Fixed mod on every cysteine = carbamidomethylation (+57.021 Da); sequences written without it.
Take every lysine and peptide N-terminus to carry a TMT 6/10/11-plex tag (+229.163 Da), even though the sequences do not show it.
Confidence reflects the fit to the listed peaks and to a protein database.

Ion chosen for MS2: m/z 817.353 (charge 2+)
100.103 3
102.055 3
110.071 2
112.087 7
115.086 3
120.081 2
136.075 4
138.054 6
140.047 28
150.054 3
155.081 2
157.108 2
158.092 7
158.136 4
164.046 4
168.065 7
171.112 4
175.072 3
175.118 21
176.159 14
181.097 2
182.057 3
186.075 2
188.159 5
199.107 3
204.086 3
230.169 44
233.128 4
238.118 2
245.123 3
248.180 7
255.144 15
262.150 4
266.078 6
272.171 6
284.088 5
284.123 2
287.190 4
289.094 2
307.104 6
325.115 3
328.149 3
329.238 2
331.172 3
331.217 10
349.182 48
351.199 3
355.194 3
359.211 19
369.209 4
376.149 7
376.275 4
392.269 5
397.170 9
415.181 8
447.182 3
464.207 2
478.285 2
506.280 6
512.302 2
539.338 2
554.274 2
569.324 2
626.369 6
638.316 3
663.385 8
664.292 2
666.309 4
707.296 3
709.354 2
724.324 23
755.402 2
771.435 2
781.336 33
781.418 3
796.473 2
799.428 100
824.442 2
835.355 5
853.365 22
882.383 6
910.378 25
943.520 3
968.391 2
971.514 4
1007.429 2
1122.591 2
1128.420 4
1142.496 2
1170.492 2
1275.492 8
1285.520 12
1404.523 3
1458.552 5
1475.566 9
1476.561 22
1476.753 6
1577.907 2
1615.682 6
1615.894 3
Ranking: {"EFCDEPYDSSR": "99%"}
Modified residues: only the fixed ones
Source protein: peptidylprolyl isomerase (NEMVEDRAFT_v1g232358, A7RWJ0)
Protein positions: 146-156
Precursor neutral mass: 1632.691 Da
Annotation:
m/z 175.118: y1
m/z 262.150: y2
m/z 349.182: y3
m/z 464.207: y4
m/z 724.324: y6
m/z 853.365: y7
m/z 968.391: y8
m/z 1128.420: y9
m/z 1275.492: y10
m/z 359.211: b1
m/z 506.280: b2
m/z 666.309: b3
m/z 781.336: b4
m/z 910.378: b5
m/z 1007.429: b6
m/z 1170.492: b7
m/z 1285.520: b8
m/z 157.108: y1-H2O
m/z 158.092: y1-NH3
m/z 245.123: y2-NH3
m/z 331.172: y3-H2O
m/z 447.182: y4-NH3
m/z 707.296: y6-NH3
m/z 835.355: y7-H2O
m/z 331.217: a1
m/z 478.285: a2
m/z 638.316: a3
m/z 882.383: a5
m/z 1142.496: a7
m/z 376.149: int(PYD)
m/z 102.055: imm. E
m/z 112.087: imm. R-NH3
m/z 120.081: imm. F
m/z 136.075: imm. Y
m/z 230.169: cleaved tag

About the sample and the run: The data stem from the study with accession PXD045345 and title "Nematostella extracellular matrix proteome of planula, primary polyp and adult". Sample from Nematostella vectensis. Experimental condition: material: decellularized mesoglea (extracellular matrix). Protease for the digest: trypsin. What were the spectra measured on? Q Exactive.